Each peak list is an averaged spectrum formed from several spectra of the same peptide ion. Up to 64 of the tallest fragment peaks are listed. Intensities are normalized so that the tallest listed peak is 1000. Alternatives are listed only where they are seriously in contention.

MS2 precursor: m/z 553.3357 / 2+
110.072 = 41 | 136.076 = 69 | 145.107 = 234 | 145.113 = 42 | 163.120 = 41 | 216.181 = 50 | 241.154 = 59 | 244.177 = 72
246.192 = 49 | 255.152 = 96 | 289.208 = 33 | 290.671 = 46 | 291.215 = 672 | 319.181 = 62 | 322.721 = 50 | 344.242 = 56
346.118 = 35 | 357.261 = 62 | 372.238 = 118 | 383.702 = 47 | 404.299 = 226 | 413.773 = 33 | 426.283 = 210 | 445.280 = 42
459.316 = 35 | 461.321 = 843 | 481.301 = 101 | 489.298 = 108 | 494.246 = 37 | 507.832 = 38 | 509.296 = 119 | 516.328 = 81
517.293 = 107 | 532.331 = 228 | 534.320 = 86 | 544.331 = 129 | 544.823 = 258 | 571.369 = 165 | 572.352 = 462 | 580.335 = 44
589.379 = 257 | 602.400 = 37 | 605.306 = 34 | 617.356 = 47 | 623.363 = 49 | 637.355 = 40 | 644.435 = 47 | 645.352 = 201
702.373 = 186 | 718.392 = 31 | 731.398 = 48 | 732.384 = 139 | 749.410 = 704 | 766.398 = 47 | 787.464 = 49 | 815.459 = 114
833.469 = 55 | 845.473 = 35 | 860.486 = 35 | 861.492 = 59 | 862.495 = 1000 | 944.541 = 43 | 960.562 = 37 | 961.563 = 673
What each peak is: 291.215 y1 +K(+144.10), 404.299 y2 +L, 461.321 y3 +G, 589.379 y4 +Q, 749.410 y5 +C(+57.02), 862.495 y6 +L, 244.177 b1 +(+144.10)-V, 357.261 b2 +L, 517.293 b3 +C(+57.02), 645.352 b4 +Q, 702.373 b5 +G, 815.459 b6 +L, 571.369 y4-H2O, 572.352 y4-NH3, 732.384 y5-NH3, 845.473 y6-NH3, 216.181 a1, 489.298 a3, 617.356 a4, 787.464 a6, 544.331 parent-H2O++, 544.823 parent-NH3++, 346.118 int C(+57.02)QG, 145.107 whole tag
Plausible peptides: {"(+144.10)-VLC(+57.02)QGLK(+144.10)": "99%"}
Formula: C43[13C]6H88N12[15N]2O12S
Calculated mass: 1104.6569 Da
Matched intensity: 67%

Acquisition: Species of origin: Plasmodium falciparum. Dissociation method: HCD.